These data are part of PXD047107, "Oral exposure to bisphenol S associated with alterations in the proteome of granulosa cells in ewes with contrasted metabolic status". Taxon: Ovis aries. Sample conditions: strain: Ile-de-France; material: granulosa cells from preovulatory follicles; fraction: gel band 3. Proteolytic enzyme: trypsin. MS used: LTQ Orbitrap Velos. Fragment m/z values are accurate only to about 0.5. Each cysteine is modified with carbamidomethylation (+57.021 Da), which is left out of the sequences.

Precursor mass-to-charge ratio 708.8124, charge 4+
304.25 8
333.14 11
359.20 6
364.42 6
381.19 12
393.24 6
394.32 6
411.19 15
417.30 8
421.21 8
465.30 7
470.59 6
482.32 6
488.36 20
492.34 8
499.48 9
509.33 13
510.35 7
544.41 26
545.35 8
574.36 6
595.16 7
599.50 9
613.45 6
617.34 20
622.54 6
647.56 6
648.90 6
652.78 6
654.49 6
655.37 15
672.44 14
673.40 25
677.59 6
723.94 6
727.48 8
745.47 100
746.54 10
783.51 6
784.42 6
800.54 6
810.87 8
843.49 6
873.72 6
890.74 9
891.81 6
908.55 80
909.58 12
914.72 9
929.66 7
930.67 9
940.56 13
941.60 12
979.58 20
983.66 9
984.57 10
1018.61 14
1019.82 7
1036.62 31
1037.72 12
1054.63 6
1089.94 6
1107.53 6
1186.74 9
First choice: M[Oxidation]GQAGSTISNSHAQPFDFPDDHQNSK (probable)
Chemical formula: C118H174N36O44S
Protein match: Gap junction protein alpha 1 (GJA1, A0AC11DBT1)
Observed mass: 2831.220 Da
Order taken from the database: M1-Q3, A4-G5, S6-Q14, P15-D17, H22-K26
Peak identities: b8-NH3 = 745.47, y9++ = 544.41, y8 = 940.56, b3 = 333.14, b8-NH3 M+1 = 746.54, y17-H2O++ = 983.66, y21++ = 1186.74, y5 = 613.45, y12++ = 723.94, y7 = 843.49